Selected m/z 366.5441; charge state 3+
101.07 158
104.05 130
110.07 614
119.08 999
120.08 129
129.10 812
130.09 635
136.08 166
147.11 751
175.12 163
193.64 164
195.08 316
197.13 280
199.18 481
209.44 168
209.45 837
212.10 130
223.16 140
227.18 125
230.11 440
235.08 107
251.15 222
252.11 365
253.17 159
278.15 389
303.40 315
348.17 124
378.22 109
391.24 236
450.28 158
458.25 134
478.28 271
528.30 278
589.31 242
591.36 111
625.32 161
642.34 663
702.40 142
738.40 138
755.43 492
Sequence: TQLLNHIMK
Confidence: 99%
Alternative assignments: none found
Elemental formula: C48H84N14O13S | Matched intensity: 62% | Backbone bonds with an ion: 7 of 8 | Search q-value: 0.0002 | Protein: SD19278p (Tim23, Q8MRW1) | Location: 111-119 | Organism: Drosophila melanogaster | Measured neutral mass: 1096.610 Da | Order not fixed by the main ion series: T1-Q2
Matched peaks: 101.07 immonium Q; 104.05 immonium M; 110.07 immonium H; 129.10 y1-H2O+; 130.09 y1-NH3+; 147.11 y1+; 199.18 LL-CO internal; 212.10 b2-H2O+; 223.16 HI-CO internal; 227.18 LL internal; 230.11 b2+; 251.15 HI internal; 252.11 NH internal; 278.15 y2+; 378.22 y6++; 391.24 y3+; 478.28 LLNH internal; 528.30 y4+; 625.32 y5-NH3+; 642.34 y5+; 738.40 y6-NH3+; 755.43 y6+

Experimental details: Derived from Drosophila melanogaster. The digest was prepared with trypsin. Fragmentation was carried out by HCD.